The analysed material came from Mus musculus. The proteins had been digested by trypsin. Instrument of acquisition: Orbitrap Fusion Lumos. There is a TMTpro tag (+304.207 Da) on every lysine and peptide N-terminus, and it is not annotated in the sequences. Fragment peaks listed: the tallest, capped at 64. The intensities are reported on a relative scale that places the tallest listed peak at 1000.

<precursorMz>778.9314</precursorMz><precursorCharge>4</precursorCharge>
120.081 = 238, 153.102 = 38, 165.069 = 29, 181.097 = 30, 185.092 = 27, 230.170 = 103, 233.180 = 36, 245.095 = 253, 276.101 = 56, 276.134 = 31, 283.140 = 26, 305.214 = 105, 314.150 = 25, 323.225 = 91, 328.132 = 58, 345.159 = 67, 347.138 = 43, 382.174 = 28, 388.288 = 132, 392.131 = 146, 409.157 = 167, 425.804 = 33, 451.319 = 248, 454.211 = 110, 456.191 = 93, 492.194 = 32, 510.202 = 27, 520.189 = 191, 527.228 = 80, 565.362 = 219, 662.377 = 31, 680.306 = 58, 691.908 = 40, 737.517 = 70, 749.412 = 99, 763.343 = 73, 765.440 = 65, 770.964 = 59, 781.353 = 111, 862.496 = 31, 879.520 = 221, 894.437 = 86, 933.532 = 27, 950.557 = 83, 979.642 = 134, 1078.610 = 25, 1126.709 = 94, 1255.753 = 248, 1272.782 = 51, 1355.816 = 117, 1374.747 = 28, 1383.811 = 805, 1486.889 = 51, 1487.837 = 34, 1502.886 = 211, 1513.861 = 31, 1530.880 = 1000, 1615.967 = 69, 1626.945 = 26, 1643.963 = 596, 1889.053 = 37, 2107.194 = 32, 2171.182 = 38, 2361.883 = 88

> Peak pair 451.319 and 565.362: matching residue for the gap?
The difference is 114.043, which corresponds to asparagine (N), residue mass 114.043.

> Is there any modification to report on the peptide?
Yes, it carries oxidation on M10 and oxidation on M11.

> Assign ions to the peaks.
y(1) (451.319), y(2) (565.362), y(5) (879.520), y(6) (950.557), y(7) (1078.610), b(1) (737.517), b(2)++ (425.804), b(3) (979.642), b(4) (1126.709), b(5) (1255.753), b(6) (1383.811), b(7) (1530.880), b(8) (1643.963), y(3)-NH3 (662.377), y(4)-NH3 (749.412), y(5)-NH3 (862.496), y(6)-NH3 (933.532), b(7)-NH3 (1513.861), b(8)-NH3 (1626.945), a(6) (1355.816), a(7) (1502.886), a(8) (1615.967), internal PM(+15.99) (245.095), internal M(+15.99)Q (276.101), internal QF (276.134), internal M(+15.99)QA (347.138), internal PM(+15.99)M(+15.99) (392.131), internal PM(+15.99)M(+15.99)Q (520.189), imm. F (120.081), intact tag (305.214)

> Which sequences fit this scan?
KIEFEQFLPM(+15.99)M(+15.99)QAISNNK [0.99]